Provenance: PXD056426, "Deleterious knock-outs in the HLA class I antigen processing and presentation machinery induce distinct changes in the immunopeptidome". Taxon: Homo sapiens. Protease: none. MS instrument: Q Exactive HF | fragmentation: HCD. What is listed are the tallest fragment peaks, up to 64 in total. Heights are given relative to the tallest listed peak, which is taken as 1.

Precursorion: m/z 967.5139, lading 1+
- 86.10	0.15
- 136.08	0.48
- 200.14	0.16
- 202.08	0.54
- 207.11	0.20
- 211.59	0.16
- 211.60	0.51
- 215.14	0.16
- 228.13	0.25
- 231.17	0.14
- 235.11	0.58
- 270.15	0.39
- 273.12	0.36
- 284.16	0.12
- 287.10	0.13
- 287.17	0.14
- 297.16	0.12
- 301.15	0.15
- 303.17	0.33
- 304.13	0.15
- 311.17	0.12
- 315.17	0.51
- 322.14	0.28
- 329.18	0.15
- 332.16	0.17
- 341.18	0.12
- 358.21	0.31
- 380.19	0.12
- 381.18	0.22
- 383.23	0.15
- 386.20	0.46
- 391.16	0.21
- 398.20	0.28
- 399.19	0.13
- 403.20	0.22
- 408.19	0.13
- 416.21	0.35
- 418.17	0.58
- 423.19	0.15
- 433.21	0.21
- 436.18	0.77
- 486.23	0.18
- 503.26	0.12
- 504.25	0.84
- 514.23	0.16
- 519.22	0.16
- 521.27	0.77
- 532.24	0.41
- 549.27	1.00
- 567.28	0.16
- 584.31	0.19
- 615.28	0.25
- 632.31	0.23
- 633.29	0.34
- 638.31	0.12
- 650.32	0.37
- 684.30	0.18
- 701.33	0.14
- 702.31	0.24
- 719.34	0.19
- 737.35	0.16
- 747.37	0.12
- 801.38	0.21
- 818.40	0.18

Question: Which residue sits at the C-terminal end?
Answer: Leucine or isoleucine, L/I.

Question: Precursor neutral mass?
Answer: It comes to 966.507 Da, via (m/z − 1.00728) × 1.

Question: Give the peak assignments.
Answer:
- 231.17: y2 +VL
- 235.11: b2 +YA
- 322.14: b3 +S
- 436.18: b4 +N
- 549.27: b5 +I
- 650.32: b6 +T
- 737.35: b7 +S
- 418.17: b4-H2O
- 532.24: b5-NH3
- 632.31: b6-H2O
- 633.29: b6-NH3
- 719.34: b7-H2O
- 818.40: b8-H2O
- 207.11: a2
- 408.19: a4
- 521.27: a5
- 273.12: internal ASN
- 297.16: internal SNI-H2O
- 311.17: internal NIT-H2O
- 315.17: internal SNI
- 329.18: internal NIT
- 386.20: internal ASNI
- 416.21: internal SNIT
- 86.10: immonium L/I
- 136.08: immonium Y

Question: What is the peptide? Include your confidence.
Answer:
1) YASNITSVL - secure, 99%

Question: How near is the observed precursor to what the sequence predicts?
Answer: With a calculated m/z of 967.5095, the error comes to +4.6 ppm.